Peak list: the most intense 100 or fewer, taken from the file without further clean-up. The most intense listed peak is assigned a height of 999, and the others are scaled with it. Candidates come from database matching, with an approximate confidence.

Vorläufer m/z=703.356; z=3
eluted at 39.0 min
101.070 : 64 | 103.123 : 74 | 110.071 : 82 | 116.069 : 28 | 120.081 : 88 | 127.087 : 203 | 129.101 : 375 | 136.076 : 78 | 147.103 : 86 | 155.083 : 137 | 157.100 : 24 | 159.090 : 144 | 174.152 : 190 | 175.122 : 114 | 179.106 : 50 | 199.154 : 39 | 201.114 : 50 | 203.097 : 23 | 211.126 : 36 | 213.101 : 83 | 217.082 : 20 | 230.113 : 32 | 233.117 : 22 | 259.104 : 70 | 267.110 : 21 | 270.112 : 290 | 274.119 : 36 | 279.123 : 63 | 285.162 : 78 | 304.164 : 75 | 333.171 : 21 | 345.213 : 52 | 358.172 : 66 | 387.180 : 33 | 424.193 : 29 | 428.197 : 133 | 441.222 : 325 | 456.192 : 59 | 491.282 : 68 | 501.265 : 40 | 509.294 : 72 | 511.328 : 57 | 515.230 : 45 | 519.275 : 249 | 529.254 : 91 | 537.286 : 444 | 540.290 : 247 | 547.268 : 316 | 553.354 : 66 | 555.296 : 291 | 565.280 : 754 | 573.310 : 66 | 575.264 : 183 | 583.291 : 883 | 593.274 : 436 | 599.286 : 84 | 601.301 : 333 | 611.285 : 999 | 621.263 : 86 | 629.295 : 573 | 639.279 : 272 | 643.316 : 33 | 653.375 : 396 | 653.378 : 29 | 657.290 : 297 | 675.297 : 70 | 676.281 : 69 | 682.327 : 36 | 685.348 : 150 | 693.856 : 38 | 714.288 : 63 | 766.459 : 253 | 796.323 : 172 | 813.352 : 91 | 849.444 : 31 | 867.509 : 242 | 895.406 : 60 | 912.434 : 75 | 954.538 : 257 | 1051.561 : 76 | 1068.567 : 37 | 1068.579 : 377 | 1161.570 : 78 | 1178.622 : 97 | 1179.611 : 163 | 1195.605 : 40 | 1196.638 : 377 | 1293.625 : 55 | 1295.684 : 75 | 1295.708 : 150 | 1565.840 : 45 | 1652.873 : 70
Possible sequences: {"GPDWSGNVVQNSTILVHER": "99%"}
PTMs: none; Elemental formula: C91H142N28O30; Monoisotopic mass: 2107.0447 Da; Bond coverage: 16 of 18; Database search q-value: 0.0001
Fragment assignments:
* 101.070 = immonium Q
* 110.071 = immonium H
* 127.087 = a2+
* 155.083 = b2+
* 159.090 = immonium W
* 175.122 = y1+
* 259.104 = internal SGN
* 270.112 = b3+
* 304.164 = y2+
* 358.172 = internal SGNV
* 424.193 = y3-NH3+
* 428.197 = a4+
* 441.222 = y3+
* 456.192 = b4+
* 540.290 = y4+
* 653.375 = y5+
* 714.288 = b7+
* 766.459 = y6+
* 796.323 = b8-NH3+
* 813.352 = b8+
* 867.509 = y7+
* 895.406 = b9-NH3+
* 912.434 = b9+
* 954.538 = y8+
* 1051.561 = y9-NH3+
* 1068.579 = y9+
* 1178.622 = y10-H2O+
* 1179.611 = y10-NH3+
* 1196.638 = y10+
* 1295.708 = y11+
* 1565.840 = y14+
* 1652.873 = y15+

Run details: Digestion protease: trypsin.